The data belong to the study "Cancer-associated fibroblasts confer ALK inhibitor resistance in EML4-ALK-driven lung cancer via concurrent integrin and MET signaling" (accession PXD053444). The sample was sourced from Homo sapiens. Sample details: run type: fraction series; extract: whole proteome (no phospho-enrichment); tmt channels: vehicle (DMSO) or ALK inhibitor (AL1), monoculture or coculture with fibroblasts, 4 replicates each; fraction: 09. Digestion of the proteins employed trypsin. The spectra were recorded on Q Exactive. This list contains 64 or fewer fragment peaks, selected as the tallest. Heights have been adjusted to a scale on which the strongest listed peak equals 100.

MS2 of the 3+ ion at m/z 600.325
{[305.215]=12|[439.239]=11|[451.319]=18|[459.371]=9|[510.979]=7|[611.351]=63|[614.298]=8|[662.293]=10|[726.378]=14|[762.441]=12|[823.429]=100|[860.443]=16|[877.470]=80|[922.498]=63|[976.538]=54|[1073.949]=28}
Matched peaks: {"y4": 823.429, "b5": 877.470, "y5": 922.498, "y2": 611.351, "b6": 976.538, "y1": 451.319, "b5-NH3": 860.443, "y3": 726.378, "b4": 762.441, "cleaved tag": 305.215, "b5++": 439.239}
Possible sequences:
1) (+304.21)-RVSDDVPDC(+57.02)K(+304.21) | 99%
Modifications: a TMTpro tag on the N-terminus, carbamidomethylation on C9 and a TMTpro tag on K10
Formula: C63[13C]14H129N17[15N]4O25S
Monoisotopic mass: 1797.9540 Da
Matched intensity: 88%
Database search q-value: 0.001
From protein: Integrator complex subunit 9 (INTS9, Q9NV88)
Protein's organism: Homo sapiens
Order not shown by the fragments: R1-D4